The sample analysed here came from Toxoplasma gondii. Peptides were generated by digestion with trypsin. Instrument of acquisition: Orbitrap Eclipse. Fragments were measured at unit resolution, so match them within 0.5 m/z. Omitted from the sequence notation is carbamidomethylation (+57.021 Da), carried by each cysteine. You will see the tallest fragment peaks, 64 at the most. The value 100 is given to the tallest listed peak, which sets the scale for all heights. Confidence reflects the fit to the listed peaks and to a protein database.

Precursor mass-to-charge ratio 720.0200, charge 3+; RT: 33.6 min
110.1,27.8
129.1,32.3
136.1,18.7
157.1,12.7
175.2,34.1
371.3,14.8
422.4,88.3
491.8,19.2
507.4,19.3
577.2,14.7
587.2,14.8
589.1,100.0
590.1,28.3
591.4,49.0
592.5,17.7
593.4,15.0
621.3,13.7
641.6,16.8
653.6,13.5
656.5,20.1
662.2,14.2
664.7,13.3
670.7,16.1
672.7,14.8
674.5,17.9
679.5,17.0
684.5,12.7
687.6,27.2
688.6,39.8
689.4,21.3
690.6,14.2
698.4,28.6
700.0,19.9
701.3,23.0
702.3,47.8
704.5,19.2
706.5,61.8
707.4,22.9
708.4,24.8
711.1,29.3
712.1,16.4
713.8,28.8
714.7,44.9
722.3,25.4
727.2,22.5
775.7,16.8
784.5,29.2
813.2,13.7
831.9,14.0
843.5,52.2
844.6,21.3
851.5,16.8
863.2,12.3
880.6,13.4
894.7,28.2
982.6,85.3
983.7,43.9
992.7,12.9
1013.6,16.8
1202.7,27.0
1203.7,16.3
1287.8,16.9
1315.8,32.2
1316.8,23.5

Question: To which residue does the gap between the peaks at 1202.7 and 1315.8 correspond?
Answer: The gap equals 113.1 and corresponds to leucine or isoleucine (L/I), which has a residue mass of 113.1.

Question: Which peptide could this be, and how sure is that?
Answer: RPQQVGGGSDYGLHDGYPVR
Probability: 99%
Alternative assignments: nothing close

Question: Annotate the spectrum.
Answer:
| m/z | ion |
|---|---|
| 589.1 | y10^2 |
| 422.4 | y7^2 |
| 982.6 | b10 |
| 706.5 | y6 |
| 843.5 | y7 |
| 591.4 | y5 |
| 983.7 | b10 iso1 |
| 175.2 | y1 |
| 129.1 | a1 |
| 1315.8 | b13 |
| 784.5 | b15^2 |
| 894.7 | b17^2 |
| 110.1 | imm(H) |
| 1202.7 | b12 |
| 1316.8 | b13 iso1 |
| 707.4 | y6 iso1 |
| 727.2 | b14^2 |
| 844.6 | y7 iso1 |
| 507.4 | y9^2 |
| 491.8 | b10^2 |
| 136.1 | imm(Y) |
| 592.5 | y5 iso1 |
| 775.7 | y15^2 or b15-18^2 |
| 1013.6 | y9 |
| 1203.7 | b12 iso1 |
| 371.3 | y3 |
| 813.2 | b16^2 |
| 992.7 | b19^2 or y19-18^2 |

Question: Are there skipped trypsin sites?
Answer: No site was missed.

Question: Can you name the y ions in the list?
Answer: y1, y3, y5, y6, y7, y9 and y10.

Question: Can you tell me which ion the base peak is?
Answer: The m/z 589.1 peak is y10^2, meaning the last 10 residues (YGLHDGYPVR), charge 2+.